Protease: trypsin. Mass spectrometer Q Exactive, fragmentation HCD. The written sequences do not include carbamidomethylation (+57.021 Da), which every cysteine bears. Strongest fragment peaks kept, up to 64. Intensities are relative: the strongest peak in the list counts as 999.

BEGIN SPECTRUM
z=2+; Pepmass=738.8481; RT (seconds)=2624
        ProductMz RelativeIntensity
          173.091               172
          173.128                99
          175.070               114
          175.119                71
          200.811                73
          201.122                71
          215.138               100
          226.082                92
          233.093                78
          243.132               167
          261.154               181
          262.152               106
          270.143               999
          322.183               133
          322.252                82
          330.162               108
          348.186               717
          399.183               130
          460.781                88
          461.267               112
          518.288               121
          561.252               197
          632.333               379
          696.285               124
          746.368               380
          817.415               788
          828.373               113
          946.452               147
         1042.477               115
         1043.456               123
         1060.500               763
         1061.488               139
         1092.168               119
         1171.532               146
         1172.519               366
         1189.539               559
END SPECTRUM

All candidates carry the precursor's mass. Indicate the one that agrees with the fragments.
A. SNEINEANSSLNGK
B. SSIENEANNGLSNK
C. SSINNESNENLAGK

Select B (SSIENEANNGLSNK).

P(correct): 0.99
Ion assignments:
173.128	int. SI-CO
175.070	b2
201.122	int. SI
215.138	int. IE-CO
243.132	int. IE
261.154	y2
270.143	b3-H2O
330.162	int. SIE
348.186	y3
399.183	b4-H2O
461.267	y4
518.288	y5
632.333	y6
746.368	y7
817.415	y8
946.452	y9
1042.477	y10-H2O
1060.500	y10
1171.532	y11-H2O
1172.519	y11-NH3
1189.539	y11